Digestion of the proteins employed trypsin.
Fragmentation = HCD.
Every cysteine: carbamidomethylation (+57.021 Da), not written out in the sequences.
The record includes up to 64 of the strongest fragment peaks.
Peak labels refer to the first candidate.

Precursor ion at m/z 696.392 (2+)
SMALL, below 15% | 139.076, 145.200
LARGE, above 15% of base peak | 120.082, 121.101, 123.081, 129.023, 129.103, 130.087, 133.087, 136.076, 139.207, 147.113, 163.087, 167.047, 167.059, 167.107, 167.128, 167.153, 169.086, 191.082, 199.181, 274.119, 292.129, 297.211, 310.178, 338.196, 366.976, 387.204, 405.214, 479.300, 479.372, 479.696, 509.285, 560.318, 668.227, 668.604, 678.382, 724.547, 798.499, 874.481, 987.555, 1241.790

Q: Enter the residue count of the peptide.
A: The peptide has 11 residues.

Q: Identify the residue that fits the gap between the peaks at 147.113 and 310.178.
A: gap=163.065; residue=tyrosine (Y); residue mass=163.063

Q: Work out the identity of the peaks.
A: 120.082: imm. F, 129.103: y1-H2O, 130.087: y1-NH3, 136.076: imm. Y, 147.113: y1, 163.087: a1, 191.082: b1, 274.119: b2-H2O, 292.129: b2, 310.178: y2, 387.204: b3-H2O, 405.214: b3, 560.318: y4, 874.481: y7

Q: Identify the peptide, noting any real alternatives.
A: (carb)-FTLLQSVHIYK - firm, 99%